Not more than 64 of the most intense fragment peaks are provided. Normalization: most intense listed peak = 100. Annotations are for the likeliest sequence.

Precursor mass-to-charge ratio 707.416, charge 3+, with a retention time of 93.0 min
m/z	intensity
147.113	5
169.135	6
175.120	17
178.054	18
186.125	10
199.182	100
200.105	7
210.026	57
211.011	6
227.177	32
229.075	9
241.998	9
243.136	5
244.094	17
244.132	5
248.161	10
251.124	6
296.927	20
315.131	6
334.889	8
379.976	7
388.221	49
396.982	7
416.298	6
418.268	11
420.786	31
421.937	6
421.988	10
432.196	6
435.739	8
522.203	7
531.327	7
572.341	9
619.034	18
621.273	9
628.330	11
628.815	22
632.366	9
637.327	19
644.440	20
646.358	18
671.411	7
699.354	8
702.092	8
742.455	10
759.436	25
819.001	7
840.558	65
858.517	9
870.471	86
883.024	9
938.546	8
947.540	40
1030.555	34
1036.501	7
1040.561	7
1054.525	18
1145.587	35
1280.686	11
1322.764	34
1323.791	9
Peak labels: {"y1 +K": 147.11, "y2 +T": 248.16, "y4 +GI": 418.27, "y6 +LL": 644.44, "y8 +PV": 840.56, "y8++": 420.79, "y13": 1322.76, "y17++": 883.02, "y18++ +E": 947.54, "b2 +LI": 227.18, "b12": 1280.69, "y18-H2O++": 938.55, "a2": 199.18, "internal EGQ": 315.13}
Interpretation: LIEEGKKPAEGQPVLLGITK
ID confidence: high, 90%
Modified residues: none | Molecular formula: C96H166N24O29 | Calculated monoisotopic mass: 2119.2253 Da | Intensity explained: 35% | Backbone bonds with an ion: 8 of 19 | Neutral mass: 2119.226 Da

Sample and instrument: Proteolysis was carried out with trypsin. Recorded on Q Exactive.